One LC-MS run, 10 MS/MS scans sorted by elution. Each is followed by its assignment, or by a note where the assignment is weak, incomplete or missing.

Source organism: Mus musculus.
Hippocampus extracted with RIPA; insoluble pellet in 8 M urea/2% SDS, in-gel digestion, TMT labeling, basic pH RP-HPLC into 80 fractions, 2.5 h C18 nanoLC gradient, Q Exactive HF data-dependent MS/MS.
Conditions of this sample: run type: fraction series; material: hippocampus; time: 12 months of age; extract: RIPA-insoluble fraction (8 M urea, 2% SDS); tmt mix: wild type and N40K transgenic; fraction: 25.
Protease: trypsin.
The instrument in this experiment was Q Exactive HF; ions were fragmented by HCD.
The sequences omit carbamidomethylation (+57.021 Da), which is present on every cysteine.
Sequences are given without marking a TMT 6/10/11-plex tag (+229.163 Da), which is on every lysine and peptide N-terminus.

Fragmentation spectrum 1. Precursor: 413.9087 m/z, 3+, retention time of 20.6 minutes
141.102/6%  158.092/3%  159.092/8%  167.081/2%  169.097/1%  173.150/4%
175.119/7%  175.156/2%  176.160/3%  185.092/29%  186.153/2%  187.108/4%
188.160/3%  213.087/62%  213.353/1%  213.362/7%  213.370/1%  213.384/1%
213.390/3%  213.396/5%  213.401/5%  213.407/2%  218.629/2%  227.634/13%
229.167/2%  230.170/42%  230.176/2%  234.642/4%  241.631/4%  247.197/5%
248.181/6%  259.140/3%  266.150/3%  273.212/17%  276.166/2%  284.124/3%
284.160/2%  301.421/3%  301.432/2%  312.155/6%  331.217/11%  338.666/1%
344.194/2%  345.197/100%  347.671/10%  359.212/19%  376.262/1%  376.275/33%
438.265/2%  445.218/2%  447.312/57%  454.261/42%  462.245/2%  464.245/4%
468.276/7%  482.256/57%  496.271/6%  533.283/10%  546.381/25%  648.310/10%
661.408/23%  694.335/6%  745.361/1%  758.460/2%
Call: DHPDVAK (almost certain)
PTMs: only the fixed ones
Share of listed intensity explained: 70%
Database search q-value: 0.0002
Assigned peaks: 185.092 = int(PD-CO) | 213.087 = int(PD) | 230.170 = intact tag | 241.631 = b2++ | 312.155 = int(PDV) | 338.666 = b4-H2O++ | 345.197 = b1 | 347.671 = b4++ | 376.275 = y1 | 447.312 = y2 | 454.261 = a2 | 464.245 = b2-H2O | 482.256 = b2 | 546.381 = y3 | 661.408 = y4 | 694.335 = b4 | 758.460 = y5
Likely interfering peptide: EHPDAWTR (3+), giving 175.119 = y1 | 276.166 = y2 | 462.245 = y3 | 496.271 = b2 | 533.283 = y4 | 648.310 = y5 | 745.361 = y6

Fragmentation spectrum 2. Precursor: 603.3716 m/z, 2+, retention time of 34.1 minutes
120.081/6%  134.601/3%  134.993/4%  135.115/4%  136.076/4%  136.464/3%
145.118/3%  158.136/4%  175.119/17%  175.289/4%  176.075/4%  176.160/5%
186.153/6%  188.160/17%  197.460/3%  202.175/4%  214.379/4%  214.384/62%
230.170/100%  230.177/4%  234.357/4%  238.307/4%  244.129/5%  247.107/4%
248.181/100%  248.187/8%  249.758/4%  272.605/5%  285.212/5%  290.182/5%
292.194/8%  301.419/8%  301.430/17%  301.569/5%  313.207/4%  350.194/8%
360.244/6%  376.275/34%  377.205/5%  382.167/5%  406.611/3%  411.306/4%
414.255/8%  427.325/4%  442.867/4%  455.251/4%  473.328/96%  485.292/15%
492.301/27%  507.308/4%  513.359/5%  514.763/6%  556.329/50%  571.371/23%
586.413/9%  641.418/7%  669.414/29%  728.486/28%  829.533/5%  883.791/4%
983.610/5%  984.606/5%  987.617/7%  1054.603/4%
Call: M[Oxidation]TAALPK (almost certain)
PTMs: oxidation on M1
Share of listed intensity explained: 47%
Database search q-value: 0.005
Assigned peaks: 230.170 = intact tag | 244.129 = int(TAA) | 376.275 = y1 | 377.205 = b1 | 414.255 = b2-CH4SO | 473.328 = y2 | 485.292 = b3-CH4SO | 556.329 = b4-CH4SO | 571.371 = prec-CH4SO++ | 586.413 = y3 | 669.414 = b5-CH4SO | 728.486 = y5 | 829.533 = y6

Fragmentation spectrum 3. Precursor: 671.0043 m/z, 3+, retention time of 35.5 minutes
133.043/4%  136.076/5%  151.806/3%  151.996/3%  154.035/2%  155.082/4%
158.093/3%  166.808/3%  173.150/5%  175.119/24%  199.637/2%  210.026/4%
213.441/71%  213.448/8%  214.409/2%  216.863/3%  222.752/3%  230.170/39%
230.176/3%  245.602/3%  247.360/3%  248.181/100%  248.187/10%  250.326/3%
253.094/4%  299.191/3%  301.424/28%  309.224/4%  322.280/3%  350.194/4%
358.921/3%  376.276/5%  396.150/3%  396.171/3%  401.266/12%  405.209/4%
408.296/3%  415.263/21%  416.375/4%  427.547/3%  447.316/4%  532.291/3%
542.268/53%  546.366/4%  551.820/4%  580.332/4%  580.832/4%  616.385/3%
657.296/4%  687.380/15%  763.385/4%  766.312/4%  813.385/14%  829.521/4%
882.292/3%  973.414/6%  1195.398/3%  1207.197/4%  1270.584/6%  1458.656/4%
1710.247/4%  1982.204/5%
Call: no confident match

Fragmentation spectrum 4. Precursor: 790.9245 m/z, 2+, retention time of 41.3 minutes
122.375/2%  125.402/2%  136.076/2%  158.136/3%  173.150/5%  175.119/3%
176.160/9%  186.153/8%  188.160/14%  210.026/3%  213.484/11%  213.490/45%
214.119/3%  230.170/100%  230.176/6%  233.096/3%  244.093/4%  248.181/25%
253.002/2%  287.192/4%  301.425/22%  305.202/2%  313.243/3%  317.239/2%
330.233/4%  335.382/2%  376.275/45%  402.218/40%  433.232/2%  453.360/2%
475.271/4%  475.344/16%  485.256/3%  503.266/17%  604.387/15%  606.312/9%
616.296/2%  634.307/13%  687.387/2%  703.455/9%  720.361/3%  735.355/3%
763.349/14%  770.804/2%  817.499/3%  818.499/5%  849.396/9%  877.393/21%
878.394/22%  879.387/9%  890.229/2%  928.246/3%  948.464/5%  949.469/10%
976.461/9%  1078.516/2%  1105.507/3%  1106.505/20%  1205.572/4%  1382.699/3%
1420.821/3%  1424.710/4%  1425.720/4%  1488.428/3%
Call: unidentified
Some peaks fit a peptide that may have been co-isolated: GDTMENVEVK (2+), giving 376.275 = y1 | 402.218 = b2 | 475.344 = y2 | 503.266 = b3 | 604.387 = y3 | 634.307 = b4 | 703.455 = y4 | 763.349 = b5 | 817.499 = y5 | 877.393 = b6 | 976.461 = b7 | 1105.507 = b8

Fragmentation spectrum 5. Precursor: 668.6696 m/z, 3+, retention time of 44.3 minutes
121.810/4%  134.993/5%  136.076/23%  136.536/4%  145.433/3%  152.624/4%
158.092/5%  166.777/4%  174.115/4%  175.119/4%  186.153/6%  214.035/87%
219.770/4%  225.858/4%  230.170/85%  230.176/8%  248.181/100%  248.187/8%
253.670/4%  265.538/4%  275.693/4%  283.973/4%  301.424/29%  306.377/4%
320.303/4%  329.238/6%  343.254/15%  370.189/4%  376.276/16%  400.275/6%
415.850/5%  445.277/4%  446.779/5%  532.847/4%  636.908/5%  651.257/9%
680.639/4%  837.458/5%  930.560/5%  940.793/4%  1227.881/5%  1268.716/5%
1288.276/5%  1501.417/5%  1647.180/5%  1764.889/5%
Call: unidentified

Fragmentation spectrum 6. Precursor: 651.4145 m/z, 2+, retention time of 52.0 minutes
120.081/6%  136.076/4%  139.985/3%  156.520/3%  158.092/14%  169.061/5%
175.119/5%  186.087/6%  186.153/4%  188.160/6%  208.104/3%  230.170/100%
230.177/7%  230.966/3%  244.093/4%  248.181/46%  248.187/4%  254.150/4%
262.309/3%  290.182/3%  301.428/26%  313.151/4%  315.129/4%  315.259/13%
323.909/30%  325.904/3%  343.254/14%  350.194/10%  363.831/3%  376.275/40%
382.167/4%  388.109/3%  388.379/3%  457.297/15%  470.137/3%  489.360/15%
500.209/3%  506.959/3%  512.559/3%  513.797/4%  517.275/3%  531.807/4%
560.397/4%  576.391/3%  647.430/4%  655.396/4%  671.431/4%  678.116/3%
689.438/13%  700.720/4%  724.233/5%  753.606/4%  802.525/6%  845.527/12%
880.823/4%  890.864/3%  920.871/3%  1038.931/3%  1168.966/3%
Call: INPTASLK (highly likely)
PTMs: only the fixed ones
Share of listed intensity explained: 43%
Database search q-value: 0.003
Assigned peaks: 230.170 = intact tag | 313.151 = int(NPT) | 315.259 = a1 | 343.254 = b1 | 376.275 = y1 | 457.297 = b2 | 489.360 = y2 | 576.391 = y3 | 647.430 = y4 | 655.396 = b4 | 845.527 = y6

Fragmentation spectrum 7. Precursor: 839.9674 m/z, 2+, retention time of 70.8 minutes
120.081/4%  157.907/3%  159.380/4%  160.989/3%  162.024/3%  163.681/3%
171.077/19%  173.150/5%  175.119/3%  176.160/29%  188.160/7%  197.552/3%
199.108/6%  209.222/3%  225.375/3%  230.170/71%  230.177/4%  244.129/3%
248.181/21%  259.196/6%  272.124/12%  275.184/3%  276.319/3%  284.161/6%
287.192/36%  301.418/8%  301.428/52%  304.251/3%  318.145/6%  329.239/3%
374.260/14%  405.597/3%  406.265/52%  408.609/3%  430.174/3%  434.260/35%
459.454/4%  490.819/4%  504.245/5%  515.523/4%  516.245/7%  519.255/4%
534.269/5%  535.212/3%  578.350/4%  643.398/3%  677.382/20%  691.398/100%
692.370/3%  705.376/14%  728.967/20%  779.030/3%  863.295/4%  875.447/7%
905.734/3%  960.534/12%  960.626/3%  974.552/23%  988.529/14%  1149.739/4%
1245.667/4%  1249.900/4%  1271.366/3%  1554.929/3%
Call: no confident match

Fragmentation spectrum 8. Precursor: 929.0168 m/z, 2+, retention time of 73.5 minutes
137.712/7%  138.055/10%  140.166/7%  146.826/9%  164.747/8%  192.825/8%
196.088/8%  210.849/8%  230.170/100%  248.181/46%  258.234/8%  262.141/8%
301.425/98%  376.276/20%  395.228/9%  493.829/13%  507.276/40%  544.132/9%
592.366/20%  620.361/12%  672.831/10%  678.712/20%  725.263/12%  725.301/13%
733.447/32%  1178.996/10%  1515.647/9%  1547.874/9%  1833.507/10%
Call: YNILGTNTIM[Oxidation]DK (more likely than not)
Assigned peaks: 230.170 = intact tag | 376.276 = y1 | 507.276 = b2 | 592.366 = a3 | 620.361 = b3 | 733.447 = b4

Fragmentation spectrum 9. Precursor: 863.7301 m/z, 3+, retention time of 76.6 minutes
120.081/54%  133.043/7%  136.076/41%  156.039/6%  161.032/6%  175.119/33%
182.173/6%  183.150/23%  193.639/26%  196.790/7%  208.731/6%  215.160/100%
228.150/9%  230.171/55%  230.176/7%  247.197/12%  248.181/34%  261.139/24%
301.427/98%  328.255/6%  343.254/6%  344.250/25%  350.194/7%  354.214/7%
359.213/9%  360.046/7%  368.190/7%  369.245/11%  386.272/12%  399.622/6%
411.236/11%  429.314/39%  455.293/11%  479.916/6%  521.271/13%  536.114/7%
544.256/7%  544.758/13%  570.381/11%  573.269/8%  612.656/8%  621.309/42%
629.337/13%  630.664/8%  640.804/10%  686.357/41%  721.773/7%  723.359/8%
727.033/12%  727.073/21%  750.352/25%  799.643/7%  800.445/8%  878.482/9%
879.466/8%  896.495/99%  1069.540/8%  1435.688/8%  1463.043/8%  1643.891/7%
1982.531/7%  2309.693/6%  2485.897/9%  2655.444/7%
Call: not identified

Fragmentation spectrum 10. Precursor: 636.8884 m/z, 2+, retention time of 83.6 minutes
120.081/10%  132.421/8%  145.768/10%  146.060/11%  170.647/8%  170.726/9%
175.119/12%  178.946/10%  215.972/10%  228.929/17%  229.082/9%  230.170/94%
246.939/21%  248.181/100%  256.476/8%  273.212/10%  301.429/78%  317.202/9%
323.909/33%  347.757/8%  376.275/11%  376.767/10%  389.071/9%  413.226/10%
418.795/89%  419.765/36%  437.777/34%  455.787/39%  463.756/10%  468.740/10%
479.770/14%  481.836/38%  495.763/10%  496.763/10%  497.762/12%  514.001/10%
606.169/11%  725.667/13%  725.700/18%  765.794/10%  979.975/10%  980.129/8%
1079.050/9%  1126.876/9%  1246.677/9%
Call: not identified